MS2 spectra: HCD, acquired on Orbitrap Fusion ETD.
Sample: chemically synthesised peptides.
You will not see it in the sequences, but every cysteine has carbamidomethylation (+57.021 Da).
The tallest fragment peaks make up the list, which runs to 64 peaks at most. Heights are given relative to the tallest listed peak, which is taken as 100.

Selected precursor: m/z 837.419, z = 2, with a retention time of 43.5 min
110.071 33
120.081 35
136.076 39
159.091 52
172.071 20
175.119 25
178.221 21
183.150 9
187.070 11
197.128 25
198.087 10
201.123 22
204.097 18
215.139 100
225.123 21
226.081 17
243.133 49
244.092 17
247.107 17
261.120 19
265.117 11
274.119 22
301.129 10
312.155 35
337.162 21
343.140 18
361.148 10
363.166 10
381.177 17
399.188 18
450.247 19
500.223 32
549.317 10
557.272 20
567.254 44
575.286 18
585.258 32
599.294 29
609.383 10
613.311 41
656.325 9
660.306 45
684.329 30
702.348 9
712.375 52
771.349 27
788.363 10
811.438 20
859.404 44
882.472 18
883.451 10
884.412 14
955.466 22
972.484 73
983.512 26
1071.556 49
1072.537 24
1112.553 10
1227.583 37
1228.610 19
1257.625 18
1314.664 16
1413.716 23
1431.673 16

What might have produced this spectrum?
ELSSWVLAQHYVGNA
Match confidence: 99%

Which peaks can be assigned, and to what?
110.071 (Imm-H) | 136.076 (Imm-Y) | 159.091 (Imm-W) | 172.071 (int. GN) | 187.070 (y2-NH3) | 201.123 (int. LS) | 204.097 (y2) | 215.139 (a2) | 225.123 (b2-H2O) | 243.133 (b2) | 244.092 (y3-NH3) | 261.120 (y3) | 274.119 (int. SW) | 301.129 (int. HY) | 312.155 (b3-H2O) | 337.162 (int. AQH) | 343.140 (int. SSW-H2O) | 361.148 (int. SSW) | 399.188 (b4-H2O) | 450.247 (int. LAQH) | 500.223 (int. AQHY) | 585.258 (b5-H2O) | 660.306 (y6) | 684.329 (b6-H2O) | 702.348 (b6) | 771.349 (y7-NH3) | 788.363 (y7) | 859.404 (y8) | 955.466 (y9-NH3) | 972.484 (y9) | 1071.556 (y10) | 1257.625 (y11) | 1314.664 (b11) | 1413.716 (b12) | 1431.673 (y13)

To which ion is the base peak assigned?
m/z 215.139 = a2; the first 2 residues (EL), charge 1+, minus CO.

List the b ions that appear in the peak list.
b2, b6, b11 and b12.

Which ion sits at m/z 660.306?
m/z 660.306 is assigned as y6, that is, the last 6 residues (HYVGNA), charge 1+.